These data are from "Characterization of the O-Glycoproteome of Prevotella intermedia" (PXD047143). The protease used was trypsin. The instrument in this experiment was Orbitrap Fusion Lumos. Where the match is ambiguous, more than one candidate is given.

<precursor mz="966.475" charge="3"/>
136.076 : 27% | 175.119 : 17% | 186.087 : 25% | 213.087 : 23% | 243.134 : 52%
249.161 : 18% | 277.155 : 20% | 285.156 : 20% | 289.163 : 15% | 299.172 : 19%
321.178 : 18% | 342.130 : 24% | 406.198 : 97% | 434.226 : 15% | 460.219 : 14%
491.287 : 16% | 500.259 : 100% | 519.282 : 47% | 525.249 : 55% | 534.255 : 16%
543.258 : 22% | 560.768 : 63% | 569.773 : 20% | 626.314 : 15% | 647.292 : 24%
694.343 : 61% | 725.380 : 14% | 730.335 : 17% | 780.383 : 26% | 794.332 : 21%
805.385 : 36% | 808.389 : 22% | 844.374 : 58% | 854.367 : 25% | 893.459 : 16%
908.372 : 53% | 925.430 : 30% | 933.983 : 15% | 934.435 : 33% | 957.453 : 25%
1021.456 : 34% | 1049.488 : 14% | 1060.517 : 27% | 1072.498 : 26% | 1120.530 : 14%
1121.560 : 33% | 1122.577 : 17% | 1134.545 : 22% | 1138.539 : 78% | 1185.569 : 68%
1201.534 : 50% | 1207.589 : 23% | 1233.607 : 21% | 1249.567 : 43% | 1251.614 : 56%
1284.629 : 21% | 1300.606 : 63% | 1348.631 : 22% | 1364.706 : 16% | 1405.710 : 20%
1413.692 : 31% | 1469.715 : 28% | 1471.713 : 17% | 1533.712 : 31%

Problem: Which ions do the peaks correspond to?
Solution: y4 500.26 | b11 1138.54 | y10-CH4SO 1185.57 | b11-H2O 2+ 560.77 | y7-CH4SO 844.37 | b12 1251.61 | y7 908.37 | y10 1249.57 | y8 1021.46 | y13 1533.71 | y13-CH4SO 1469.72 | y8-CH4SO 957.45 | y5 647.29 | y9 1134.55 | y11 1348.63 | y6 794.33 | y11-CH4SO 1284.63 | b12-H2O 1233.61 | int(GQV) 285.16 | b11 2+ 569.77 | int(LGQ) 299.17 | y1 175.12 | y12-NH3 2+ 730.34 | b13 1364.71 | y2 289.16 | b12 2+ 626.31 | b11-H2O 1120.53

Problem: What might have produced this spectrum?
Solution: DAENKPVEGTPILGQVDILNM[Oxidation]M[Oxidation]PNNR [good]
Probably mixed in: IEYLIVETYNPYTADK, charge 2, m/z 966.48; its peaks: b2 243.13 | b3 406.20 | y4 434.23 | b4 519.28 | y6 694.34 | y7 808.39 | y9 1072.50 | y10 1201.53 | y11 1300.61 | y12 1413.69